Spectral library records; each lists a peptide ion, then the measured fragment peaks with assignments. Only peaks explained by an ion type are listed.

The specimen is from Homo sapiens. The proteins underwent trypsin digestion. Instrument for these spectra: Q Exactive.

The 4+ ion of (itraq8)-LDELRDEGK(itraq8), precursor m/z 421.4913
(102.06 370) "imm E",(305.21 907) "intact tag",(418.29 740) "b1",(451.32 999) "y1",(508.34 330) "y2",(511.30 733) "y6^2+"
(533.32 479) "b2",(575.82 419) "y7^2+",(633.33 557) "y8^2+"
P(correct): 99%

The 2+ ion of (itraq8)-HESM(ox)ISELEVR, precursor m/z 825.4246
(110.07 936) "imm H",(112.09 171) "imm R-NH3",(175.12 999) "y1",(274.19 841) "y2",(414.27 478) "a1",(442.27 662) "b1"
(516.32 277) "y4",(571.30 227) "b2",(732.39 197) "y6",(793.43 719) "prec-CH4SO^2+",(1015.54 349) "y9-CH4SO",(1144.58 440) "y10-CH4SO"
P(correct): 99%

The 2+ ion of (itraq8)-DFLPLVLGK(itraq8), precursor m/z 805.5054
(305.21 408) "intact tag",(420.24 999) "b1",(451.32 674) "y1",(508.34 294) "y2",(567.31 681) "b2",(621.42 195) "y3"
(652.40 259) "a3",(680.39 626) "b3",(890.53 159) "b5",(930.63 336) "y6"
P(correct): 99%